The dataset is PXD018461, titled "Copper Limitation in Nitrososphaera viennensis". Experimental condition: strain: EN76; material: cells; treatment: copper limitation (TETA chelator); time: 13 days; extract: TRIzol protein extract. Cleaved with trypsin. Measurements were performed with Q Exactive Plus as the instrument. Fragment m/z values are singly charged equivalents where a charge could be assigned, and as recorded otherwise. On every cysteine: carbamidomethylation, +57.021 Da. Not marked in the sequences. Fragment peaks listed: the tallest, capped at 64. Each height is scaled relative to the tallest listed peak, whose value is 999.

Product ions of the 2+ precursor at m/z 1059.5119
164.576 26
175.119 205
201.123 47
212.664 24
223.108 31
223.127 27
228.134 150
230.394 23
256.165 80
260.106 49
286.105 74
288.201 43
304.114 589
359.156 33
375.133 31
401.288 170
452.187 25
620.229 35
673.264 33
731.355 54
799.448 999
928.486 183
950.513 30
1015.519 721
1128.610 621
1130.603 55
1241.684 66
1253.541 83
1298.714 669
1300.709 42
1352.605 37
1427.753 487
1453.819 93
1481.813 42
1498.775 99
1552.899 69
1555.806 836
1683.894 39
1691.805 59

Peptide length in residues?
It has 19 residues.

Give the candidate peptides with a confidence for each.
STDMQGAEGLLSEPWDLIR (prob. 99%)

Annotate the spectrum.
175.119  y1
201.123  int(LS)
260.106  int(MQ)
286.105  b3-H2O
288.201  y2
304.114  b3
375.133  int(DMQ)
401.288  y3
620.229  b6
673.264  b7-H2O
799.448  y6
928.486  y7
1015.519  y8
1128.610  y9
1241.684  y10
1298.714  y11
1427.753  y12
1498.775  y13
1555.806  y14
1683.894  y15

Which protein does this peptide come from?
Putative glucosamine-1-phosphate N-acetyltransferase (NVIE_006810, A0A060HMT9), residues 141 to 159.

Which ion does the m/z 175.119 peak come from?
The identity of the m/z 175.119 peak is y1: the last residue (R), charge 1+.

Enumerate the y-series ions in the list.
y1, y2, y3, y6, y7, y8, y9, y10, y11, y12, y13, y14 and y15.

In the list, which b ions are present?
b3 and b6.